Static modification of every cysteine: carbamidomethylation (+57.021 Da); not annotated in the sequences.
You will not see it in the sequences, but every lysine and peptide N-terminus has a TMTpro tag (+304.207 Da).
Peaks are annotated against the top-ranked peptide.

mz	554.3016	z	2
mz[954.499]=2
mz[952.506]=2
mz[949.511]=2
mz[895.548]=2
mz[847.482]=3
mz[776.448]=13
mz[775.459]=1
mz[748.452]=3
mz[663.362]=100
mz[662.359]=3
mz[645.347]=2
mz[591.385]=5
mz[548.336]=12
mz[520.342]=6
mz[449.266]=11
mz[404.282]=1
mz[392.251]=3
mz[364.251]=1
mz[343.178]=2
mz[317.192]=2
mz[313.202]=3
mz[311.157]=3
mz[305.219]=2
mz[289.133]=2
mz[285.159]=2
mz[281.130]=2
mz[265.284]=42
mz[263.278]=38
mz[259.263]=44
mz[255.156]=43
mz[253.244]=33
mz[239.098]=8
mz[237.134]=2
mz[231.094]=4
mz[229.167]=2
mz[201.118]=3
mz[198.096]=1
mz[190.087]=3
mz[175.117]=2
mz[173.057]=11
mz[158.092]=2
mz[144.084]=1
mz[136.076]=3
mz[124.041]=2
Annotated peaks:
  404.282 b1
  645.347 b4-H2O
  663.362 b4
  748.452 a5
  776.448 b5
  847.482 b6
Matches:
#1 VSDGLAQGG | high, 90%
Formula: C40[13C]7H79N11[15N]2O17; Calculated monoisotopic mass: 1106.5892 Da; Matched intensity: 28%; Source protein: SZT2 subunit of KICSTOR complex (Szt2, A0A8C2N615); Observed mass: 1106.589 Da; Order not fixed by the main ion series: S2-G4, Q7-G9

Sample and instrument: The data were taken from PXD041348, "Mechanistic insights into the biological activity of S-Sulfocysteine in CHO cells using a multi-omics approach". Sample from Cricetulus griseus. Conditions of this sample: run type: fraction series; strain: CHO-K1 GS; material: cells; extract: tryptic peptides, high pH reversed-phase fraction; fraction: fraction 1. The protease here was trypsin. MS used: timsTOF Pro.